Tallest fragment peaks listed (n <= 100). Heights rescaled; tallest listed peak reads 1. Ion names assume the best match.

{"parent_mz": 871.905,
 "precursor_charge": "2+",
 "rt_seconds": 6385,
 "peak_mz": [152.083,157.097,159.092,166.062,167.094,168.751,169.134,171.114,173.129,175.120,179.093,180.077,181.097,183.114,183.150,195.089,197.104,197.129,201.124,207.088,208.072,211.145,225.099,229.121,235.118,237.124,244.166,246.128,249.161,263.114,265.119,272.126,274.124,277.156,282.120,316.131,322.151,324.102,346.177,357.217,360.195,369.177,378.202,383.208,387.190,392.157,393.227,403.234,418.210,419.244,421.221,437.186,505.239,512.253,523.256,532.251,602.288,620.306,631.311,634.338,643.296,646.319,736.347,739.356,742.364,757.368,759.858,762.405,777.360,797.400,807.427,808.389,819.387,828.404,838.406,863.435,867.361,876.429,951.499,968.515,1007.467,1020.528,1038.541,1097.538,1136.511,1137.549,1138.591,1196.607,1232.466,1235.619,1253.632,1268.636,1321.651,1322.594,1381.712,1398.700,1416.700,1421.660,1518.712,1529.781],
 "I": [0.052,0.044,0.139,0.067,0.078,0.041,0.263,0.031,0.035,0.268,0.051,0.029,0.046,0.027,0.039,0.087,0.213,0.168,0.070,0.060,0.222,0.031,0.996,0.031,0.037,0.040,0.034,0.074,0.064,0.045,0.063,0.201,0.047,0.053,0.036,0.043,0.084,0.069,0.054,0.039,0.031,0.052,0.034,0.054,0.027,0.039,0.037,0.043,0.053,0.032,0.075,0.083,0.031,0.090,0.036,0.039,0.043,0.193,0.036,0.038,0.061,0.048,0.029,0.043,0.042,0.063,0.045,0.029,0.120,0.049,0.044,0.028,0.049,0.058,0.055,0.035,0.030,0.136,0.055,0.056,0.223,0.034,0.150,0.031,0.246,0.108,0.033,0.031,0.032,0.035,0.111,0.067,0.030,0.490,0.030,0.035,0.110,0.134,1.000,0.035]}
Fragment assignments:
  159.09 W immonium
  169.13 internal-PV-CO
  175.12 y1
  197.10 a2
  197.13 internal-PV
  201.12 internal-LD-CO
  207.09 b2-H2O
  225.10 b2
  229.12 internal-LD
  235.12 internal-HP
  316.13 internal-WE
  322.15 b3
  383.21 internal-PVW
  393.23 a4
  403.23 y3
  421.22 b4
  512.25 internal-PVWE
  643.30 internal-PVWEM
  646.32 y5
  736.35 b6
  742.36 internal-PVWEMV
  759.86 y12++
  777.36 y6
  819.39 y13-H2O++
  876.43 y7
  1007.47 y8
  1136.51 y9
  1322.59 y10
  1421.66 y11
  1518.71 y12
Potential peptides:
* SHPVWEMVMNELDR [confident]
Mods: none
Elemental formula: C75H115N21O23S2
Intensity explained: 58%
Precursor neutral mass: 1741.795 Da
Order taken from the database: S1-H2, N10-E11, L12-D13

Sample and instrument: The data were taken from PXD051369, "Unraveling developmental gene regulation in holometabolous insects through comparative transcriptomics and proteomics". The sample analysed here came from Bombyx mori. Experimental condition: material: whole animal; time: pupa, day 3 post-pupation; stage: pupa. Cleavage enzyme: trypsin. Mass spectrometer Orbitrap Exploris 480, fragmentation HCD.